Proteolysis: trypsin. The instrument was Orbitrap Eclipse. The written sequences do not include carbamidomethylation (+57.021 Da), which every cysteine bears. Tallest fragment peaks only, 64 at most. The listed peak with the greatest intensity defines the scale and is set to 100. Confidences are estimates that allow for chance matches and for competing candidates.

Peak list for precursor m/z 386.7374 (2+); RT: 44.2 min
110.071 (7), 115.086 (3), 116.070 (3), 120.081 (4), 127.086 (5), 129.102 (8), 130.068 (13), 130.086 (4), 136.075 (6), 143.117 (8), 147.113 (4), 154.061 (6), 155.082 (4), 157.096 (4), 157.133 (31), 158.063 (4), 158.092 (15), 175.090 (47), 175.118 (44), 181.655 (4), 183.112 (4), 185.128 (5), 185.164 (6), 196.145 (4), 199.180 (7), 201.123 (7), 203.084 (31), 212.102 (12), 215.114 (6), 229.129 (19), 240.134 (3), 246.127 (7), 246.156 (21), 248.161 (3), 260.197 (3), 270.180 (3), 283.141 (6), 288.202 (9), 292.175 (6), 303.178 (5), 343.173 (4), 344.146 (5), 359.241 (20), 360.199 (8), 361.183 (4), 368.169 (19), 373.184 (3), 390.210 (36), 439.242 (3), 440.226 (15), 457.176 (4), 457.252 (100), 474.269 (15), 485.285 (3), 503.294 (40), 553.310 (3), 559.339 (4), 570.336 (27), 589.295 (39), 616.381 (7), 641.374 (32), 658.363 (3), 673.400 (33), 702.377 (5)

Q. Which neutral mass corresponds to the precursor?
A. Using (m/z − 1.00728) × 2, the mass is 771.460 Da.

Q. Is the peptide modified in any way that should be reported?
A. No modifications to list.

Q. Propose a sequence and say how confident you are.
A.
- VGIISAGR 0.99

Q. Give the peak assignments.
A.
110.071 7 unknown
115.086 3 unknown
116.070 3 unknown
120.081 4 unknown
127.086 5 unknown
129.102 8 a2
130.068 13 unknown
130.086 4 unknown
136.075 6 unknown
143.117 8 unknown
147.113 4 unknown
154.061 6 unknown
155.082 4 unknown
157.096 4 b2
157.133 31 unknown
158.063 4 unknown
158.092 15 y1-NH3
175.090 47 unknown
175.118 44 y1
181.655 4 unknown
183.112 4 unknown
185.128 5 unknown
185.164 6 unknown
196.145 4 unknown
199.180 7 unknown
201.123 7 unknown
203.084 31 unknown
212.102 12 unknown
215.114 6 y2-NH3
229.129 19 unknown
240.134 3 unknown
246.127 7 unknown
246.156 21 unknown
248.161 3 unknown
260.197 3 unknown
270.180 3 b3
283.141 6 unknown
288.202 9 unknown
292.175 6 unknown
303.178 5 y3
343.173 4 unknown
344.146 5 unknown
359.241 20 unknown
360.199 8 unknown
361.183 4 unknown
368.169 19 unknown
373.184 3 y4-NH3
390.210 36 y4
439.242 3 unknown
440.226 15 unknown
457.176 4 unknown
457.252 100 unknown
474.269 15 unknown
485.285 3 y5-H2O
503.294 40 y5
553.310 3 unknown
559.339 4 unknown
570.336 27 unknown
589.295 39 unknown
616.381 7 y6
641.374 32 unknown
658.363 3 unknown
673.400 33 y7
702.377 5 unknown
Further peaks fit a co-eluting peptide: MALPNAR [z=2] - b2 = 203.084, y2 = 246.156, y3 = 360.199, y4 = 457.252, y5 = 570.336, y6 = 641.374